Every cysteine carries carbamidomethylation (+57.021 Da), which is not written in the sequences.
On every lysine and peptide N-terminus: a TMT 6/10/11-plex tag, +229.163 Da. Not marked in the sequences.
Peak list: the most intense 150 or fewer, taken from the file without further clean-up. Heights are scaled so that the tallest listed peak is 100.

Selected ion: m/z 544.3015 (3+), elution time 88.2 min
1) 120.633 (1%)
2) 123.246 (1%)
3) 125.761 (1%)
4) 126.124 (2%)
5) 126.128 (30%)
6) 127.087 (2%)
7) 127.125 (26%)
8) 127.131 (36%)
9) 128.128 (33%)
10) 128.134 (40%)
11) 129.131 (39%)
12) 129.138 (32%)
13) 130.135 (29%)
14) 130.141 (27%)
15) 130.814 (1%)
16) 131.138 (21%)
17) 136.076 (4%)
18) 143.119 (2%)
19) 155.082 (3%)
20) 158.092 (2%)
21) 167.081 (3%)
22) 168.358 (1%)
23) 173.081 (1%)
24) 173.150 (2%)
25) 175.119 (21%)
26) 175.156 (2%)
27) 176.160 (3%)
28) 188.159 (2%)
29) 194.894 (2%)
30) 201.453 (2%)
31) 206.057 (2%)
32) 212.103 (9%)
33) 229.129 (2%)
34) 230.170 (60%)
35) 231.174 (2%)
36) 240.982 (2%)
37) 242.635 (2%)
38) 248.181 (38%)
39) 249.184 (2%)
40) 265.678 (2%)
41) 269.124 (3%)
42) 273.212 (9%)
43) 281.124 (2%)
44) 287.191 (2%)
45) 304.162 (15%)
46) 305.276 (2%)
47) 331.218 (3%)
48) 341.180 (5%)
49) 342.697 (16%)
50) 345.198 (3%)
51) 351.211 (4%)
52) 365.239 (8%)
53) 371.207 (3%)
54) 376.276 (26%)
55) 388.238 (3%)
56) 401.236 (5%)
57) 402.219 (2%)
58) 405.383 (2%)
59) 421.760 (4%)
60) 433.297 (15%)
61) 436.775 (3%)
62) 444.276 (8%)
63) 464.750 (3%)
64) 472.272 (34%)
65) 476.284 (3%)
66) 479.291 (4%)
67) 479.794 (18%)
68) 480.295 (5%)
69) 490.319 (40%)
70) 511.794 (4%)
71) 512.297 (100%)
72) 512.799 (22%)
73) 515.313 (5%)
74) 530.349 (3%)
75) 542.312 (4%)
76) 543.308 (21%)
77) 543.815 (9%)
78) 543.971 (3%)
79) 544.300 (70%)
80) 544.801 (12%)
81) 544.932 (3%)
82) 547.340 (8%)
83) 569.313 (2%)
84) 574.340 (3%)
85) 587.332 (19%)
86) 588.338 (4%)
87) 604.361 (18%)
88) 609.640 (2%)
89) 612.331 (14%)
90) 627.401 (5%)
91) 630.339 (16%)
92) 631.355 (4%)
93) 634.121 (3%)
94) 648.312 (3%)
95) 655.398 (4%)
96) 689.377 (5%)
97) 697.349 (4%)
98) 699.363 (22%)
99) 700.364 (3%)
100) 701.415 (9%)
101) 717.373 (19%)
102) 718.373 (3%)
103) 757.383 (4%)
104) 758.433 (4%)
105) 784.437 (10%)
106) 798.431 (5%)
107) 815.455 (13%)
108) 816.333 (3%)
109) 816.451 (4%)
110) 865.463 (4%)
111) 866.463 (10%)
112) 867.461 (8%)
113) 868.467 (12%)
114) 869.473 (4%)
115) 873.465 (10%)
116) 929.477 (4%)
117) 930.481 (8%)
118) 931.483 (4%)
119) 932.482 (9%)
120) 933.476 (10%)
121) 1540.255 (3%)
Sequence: GGGAASSVGGPNGGK
Confidence: 99%
Formula: C62[13C]8H117N19[15N]2O23 | Theoretical neutral mass: 1629.8840 Da | Precursor error: -0.8 ppm | Share of listed intensity explained: 61% | Protein: Atrophin-1 (ATN1, P54259) | Species: Homo sapiens
Ion assignments:
  126.124 tag reporter
  126.128 tag reporter
  127.125 tag reporter
  127.131 tag reporter
  128.128 tag reporter
  128.134 tag reporter
  129.131 tag reporter
  129.138 tag reporter
  130.135 tag reporter
  130.141 tag reporter
  131.138 tag reporter
  212.103 int(GGP)
  230.170 intact tag
  231.174 intact tag iso1
  269.124 int(GPN)
  287.191 b1
  342.697 y5-NH3++
  351.211 y5++
  371.207 y6-NH3++
  376.276 y1
  401.236 b3
  433.297 y2
  444.276 a4
  472.272 b4
  490.319 y3
  544.300 prec+++
  587.332 y4-NH3
  588.338 y4-NH3 iso1
  604.361 y4
  612.331 b6-H2O
  630.339 b6
  689.377 a7
  699.363 b7-H2O
  700.364 b7-H2O iso1
  701.415 y5
  717.373 b7
  718.373 b7 iso1
  758.433 y6
  798.431 b8-H2O
  815.455 y7
  873.465 b9
  930.481 b10
  931.483 b10 iso1

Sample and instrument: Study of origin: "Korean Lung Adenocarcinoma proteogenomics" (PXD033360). The sample is from Homo sapiens. Sample details: material: lung tissue; clinical group: never-smoker lung adenocarcinoma without EGFR or ALK alteration; extract: tryptic peptides, high-pH reversed-phase fraction, global proteome; fraction: 16. Protease for the digest: trypsin. Mass spectrometer: Q Exactive. Fragmentation method: HCD.